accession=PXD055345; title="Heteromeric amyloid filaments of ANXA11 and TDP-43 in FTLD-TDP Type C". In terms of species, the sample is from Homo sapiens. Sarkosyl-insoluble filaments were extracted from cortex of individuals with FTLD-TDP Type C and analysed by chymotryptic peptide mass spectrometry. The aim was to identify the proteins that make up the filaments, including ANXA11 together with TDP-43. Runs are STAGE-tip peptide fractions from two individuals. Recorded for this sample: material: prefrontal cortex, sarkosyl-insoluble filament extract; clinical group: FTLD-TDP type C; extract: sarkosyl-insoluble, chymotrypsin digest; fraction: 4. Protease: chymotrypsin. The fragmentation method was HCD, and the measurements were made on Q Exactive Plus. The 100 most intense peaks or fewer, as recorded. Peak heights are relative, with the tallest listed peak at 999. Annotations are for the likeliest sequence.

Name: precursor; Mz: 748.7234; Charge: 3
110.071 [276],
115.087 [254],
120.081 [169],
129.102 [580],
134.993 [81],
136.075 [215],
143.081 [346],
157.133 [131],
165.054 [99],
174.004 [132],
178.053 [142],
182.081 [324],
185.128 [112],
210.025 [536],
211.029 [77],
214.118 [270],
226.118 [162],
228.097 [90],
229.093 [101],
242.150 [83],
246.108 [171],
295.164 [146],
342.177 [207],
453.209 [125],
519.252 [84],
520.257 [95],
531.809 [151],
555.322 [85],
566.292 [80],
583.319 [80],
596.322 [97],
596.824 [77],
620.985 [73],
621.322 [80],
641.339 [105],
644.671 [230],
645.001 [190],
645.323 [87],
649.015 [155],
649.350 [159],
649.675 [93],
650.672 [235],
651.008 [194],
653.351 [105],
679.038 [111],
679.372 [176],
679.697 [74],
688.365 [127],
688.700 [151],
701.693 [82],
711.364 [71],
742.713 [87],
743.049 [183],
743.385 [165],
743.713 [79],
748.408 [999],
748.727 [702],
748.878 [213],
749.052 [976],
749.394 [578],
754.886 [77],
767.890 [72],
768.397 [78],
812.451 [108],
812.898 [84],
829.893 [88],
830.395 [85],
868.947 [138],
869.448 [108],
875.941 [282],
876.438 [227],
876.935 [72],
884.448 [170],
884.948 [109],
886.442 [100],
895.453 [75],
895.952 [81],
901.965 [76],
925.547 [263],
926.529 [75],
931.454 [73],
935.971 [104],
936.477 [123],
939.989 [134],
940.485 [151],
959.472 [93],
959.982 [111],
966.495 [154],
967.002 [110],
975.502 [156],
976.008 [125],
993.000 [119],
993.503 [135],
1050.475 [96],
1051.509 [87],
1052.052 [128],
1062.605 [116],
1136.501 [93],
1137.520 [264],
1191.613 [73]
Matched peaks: 182.081 y1, 295.164 y2, 901.965 y15++, 959.472 y16++, 143.081 b2, 214.118 b3, 812.451 b8, 925.547 b9, 1062.605 b10, 531.809 b10++, 596.322 b11++, 653.351 b12++, 767.890 b14++, 875.941 b16++, 939.989 b17++, 975.502 b18++, 931.454 b17-NH3++, 966.495 b18-H2O++, 115.087 a2, 743.049 p-NH3+++, 748.727 p+++, 110.071 immonium H, 136.075 immonium Y, 596.824 b11++ M+1, 743.385 p-NH3+++ M+1, 743.713 p-NH3+++ M+2, 768.397 b14++ M+1, 876.438 b16++ M+1, 876.935 b16++ M+2, 940.485 b17++ M+1, 959.982 y16++ M+1, 967.002 b18-H2O++ M+1, 976.008 b18++ M+1
What it could be:
  AAAIDTRILHENTQTDKALY	0.99
Elemental formula: C97H158N28O33
Calculated monoisotopic mass: 2243.1546 Da
Share of listed intensity explained: 34%
Backbone bonds with an ion: 14 of 19
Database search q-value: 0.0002
Species: Homo sapiens
Neutral mass: 2243.148 Da